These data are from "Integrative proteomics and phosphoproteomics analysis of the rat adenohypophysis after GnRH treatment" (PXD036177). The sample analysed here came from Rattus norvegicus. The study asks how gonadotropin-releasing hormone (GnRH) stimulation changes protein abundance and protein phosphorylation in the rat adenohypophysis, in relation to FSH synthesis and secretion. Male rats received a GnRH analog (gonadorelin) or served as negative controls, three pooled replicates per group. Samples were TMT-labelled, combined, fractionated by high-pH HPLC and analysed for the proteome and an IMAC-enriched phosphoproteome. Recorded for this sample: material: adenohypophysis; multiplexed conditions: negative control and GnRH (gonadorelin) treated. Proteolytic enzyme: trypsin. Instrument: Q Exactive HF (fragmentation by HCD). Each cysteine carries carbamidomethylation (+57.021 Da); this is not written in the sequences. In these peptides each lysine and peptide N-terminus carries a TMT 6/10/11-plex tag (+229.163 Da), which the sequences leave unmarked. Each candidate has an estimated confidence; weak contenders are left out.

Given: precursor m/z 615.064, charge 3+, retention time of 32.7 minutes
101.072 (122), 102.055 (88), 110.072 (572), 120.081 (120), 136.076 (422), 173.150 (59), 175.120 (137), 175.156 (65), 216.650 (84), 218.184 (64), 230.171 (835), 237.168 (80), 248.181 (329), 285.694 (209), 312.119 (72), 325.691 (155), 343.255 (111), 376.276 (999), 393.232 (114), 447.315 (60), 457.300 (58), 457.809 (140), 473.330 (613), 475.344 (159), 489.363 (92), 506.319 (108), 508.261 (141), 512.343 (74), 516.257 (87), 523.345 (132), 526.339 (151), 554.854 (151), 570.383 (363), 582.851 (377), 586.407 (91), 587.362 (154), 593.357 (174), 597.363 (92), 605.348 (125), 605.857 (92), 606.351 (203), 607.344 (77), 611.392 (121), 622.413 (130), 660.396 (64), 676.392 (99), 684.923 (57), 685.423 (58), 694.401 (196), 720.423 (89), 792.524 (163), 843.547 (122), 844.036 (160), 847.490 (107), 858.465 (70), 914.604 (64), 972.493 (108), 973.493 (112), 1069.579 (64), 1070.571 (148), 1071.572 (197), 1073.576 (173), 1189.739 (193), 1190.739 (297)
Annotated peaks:
* 376.276 = y1
* 475.344 = y2
* 622.413 = y3
* 792.524 = y5
* 914.604 = b4
* 457.809 = b4++
* 526.339 = b5++
* 554.854 = b6++
* 611.392 = b7++
* 684.923 = b8++
* 102.055 = imm E
* 110.072 = imm H
* 120.081 = imm F
* 230.171 = intact tag
* 685.423 = b8++ iso1
Sequence: KVVEHGLFVK
Confidence: confident
Modifications: only the fixed ones | Chemical formula: C79[13C]12H150N17[15N]3O19 | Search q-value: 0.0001 | Neutral mass: 1842.170 Da | Order not fixed by the main ion series: K1-E4